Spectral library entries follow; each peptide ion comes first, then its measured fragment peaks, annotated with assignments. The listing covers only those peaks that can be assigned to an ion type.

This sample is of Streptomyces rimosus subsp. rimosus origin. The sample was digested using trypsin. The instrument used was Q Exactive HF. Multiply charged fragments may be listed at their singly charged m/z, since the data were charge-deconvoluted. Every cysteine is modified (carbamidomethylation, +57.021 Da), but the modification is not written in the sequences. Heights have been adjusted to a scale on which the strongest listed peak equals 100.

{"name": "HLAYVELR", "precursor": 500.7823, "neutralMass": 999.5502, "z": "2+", "ions": [[72.082,39,"V immonium"],[84.045,11,"E-H2O immonium"],[86.097,70,"L/I immonium"],[102.056,8,"E immonium"],[110.072,100,"H immonium"],[112.088,7,"R-NH3 immonium"],[136.076,10,"Y immonium"],[158.093,9,"y1-NH3+"],[175.120,49,"y1+"],[223.156,38,"a2+"],[251.151,31,"b2+"],[271.175,7,"y2-NH3+"],[288.204,19,"y2+"],[304.179,7,"b3-H2O+"],[679.375,8,"y5+"],[750.416,50,"y6+"],[863.501,26,"y7+"]]}
Confidence: near certain, 99%

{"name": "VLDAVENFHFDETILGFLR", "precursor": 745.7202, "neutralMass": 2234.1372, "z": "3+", "ions": [[175.120,29,"y1+"],[185.165,82,"a2+"],[187.072,10,"internal DA"],[201.124,7,"internal LD-CO"],[213.160,27,"b2+"],[229.119,15,"internal LD"],[244.094,16,"internal EN"],[257.142,7,"internal FH-CO"],[285.135,9,"internal FH"],[286.140,20,"internal DAV"],[300.155,16,"internal LDA"],[328.188,24,"b3+"],[343.162,9,"internal VEN"],[399.228,10,"b4+"],[492.295,27,"y4+"],[605.381,22,"y5+"],[718.466,11,"y6+"],[819.516,14,"y7+"],[860.427,23,"y14-H2O++"],[948.565,23,"y8+"],[1063.586,48,"y9+"],[1210.652,85,"y10+"],[1347.713,100,"y11+"],[1494.775,19,"y12+"],[1608.816,15,"y13+"],[1737.864,33,"y14+"],[1836.938,16,"y15+"],[1907.970,29,"y16+"],[2005.985,26,"y17-NH3+"],[2022.999,62,"y17+"],[2136.085,15,"y18+"]]}
Confidence: near certain, 99%

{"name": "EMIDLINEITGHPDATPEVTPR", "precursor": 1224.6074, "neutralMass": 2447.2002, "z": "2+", "ions": [[175.119,3,"y1+"],[229.119,3,"internal ID"],[233.096,2,"a2+"],[255.145,2,"y2-NH3+"],[261.091,4,"b2+"],[272.172,7,"y2+"],[356.163,2,"b3-H2O+"],[357.177,2,"internal INE"],[373.220,6,"y3+"],[471.192,9,"b4-H2O+"],[472.291,5,"y4+"],[489.203,13,"b4+"],[574.295,5,"a5+"],[584.271,4,"b5-H2O+"],[602.286,14,"b5+"],[697.363,2,"b6-H2O+"],[698.384,22,"y6+"],[715.371,4,"b6+"],[799.432,7,"y7+"],[870.468,22,"y8+"],[940.443,3,"b8-H2O+"],[941.438,4,"b8-NH3+"],[958.456,9,"b8+"],[985.497,4,"y9+"],[1064.532,3,"y10-H2O+"],[1071.538,2,"b9+"],[1082.550,79,"y10+"],[1219.612,14,"y11+"],[1276.630,25,"y12+"],[1338.676,9,"a12+"],[1349.655,2,"b12-NH3+"],[1366.667,15,"b12+"],[1377.678,35,"y13+"],[1490.761,17,"y14+"],[1602.793,2,"y15-NH3+"],[1619.810,12,"y15+"],[1716.809,2,"y16-NH3+"],[1733.845,42,"y16+"],[1750.823,2,"b16+"],[1846.931,14,"y17+"],[1960.024,9,"y18+"],[2075.038,9,"y19+"],[2448.214,100,"p+"]]}
Confidence: near certain, 99%

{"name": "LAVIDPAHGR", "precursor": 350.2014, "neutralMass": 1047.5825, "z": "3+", "ions": [[70.066,28,"P immonium"],[72.082,26,"V immonium"],[86.097,100,"L/I immonium"],[110.072,9,"H immonium"],[112.087,2,"R-NH3 immonium"],[141.102,2,"internal PA-CO"],[143.118,9,"internal AV-CO"],[157.134,10,"a2+"],[158.093,3,"y1-NH3+"],[169.097,2,"internal PA"],[171.113,6,"internal AV"],[175.119,18,"y1+"],[185.105,1,"y3++"],[185.129,6,"b2+"],[185.165,8,"internal VI-CO"],[201.123,1,"internal ID-CO"],[213.160,2,"internal VI"],[229.118,1,"internal ID"],[232.141,2,"y2+"],[326.662,3,"y6++"],[369.199,4,"y3+"],[440.237,3,"y4+"],[537.291,38,"y5+"],[652.315,3,"y6+"]]}
Confidence: near certain, 99%